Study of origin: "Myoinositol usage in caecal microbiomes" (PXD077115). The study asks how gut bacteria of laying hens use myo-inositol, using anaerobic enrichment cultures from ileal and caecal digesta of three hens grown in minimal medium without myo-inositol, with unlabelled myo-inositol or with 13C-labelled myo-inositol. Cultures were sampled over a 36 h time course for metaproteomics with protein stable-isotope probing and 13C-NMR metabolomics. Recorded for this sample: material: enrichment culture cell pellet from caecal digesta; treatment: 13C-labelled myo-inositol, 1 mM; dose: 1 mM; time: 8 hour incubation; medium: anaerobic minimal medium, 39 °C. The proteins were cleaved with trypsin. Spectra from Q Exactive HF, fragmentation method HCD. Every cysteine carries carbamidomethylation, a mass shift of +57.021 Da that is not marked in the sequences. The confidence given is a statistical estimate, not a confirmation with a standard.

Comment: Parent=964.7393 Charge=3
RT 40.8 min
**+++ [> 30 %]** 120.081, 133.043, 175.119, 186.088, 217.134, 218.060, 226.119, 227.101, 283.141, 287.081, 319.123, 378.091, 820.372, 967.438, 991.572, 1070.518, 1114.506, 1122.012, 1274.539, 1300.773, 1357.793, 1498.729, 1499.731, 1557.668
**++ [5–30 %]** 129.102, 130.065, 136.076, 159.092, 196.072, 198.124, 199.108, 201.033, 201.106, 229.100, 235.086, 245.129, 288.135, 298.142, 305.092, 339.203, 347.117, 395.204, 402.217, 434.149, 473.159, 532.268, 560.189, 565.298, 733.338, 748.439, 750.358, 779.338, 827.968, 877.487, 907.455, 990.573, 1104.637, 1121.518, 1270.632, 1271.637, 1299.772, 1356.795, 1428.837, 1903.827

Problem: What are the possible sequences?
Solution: GCCWSPQIGTSTPWCFFSSNHGYR - secure

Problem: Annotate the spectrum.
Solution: 120.081: imm F, 133.043: imm C(cam), 136.076: imm Y, 159.092: imm W, 175.119: y1, 218.060: b2, 339.203: int PQI, 378.091: b3, 395.204: y3, 434.149: int CWS, 532.268: y4, 733.338: y6, 779.338: y12++, 820.372: y7, 967.438: y8, 1114.506: y9, 1121.518: y19++, 1122.012: y19++ isotope, 1274.539: y10, 1557.668: y12, 1903.827: y16

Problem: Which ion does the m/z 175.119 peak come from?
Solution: Identity of m/z 175.119: y1 - the last residue (R), charge 1+.

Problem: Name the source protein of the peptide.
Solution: Maltase-glucoamylase (MGAM, A0A8V0XE23), residues 72 to 95.

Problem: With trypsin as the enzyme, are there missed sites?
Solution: It has none.

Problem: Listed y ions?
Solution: y1, y3, y4, y6, y7, y8, y9, y10, y12, y16 and y19.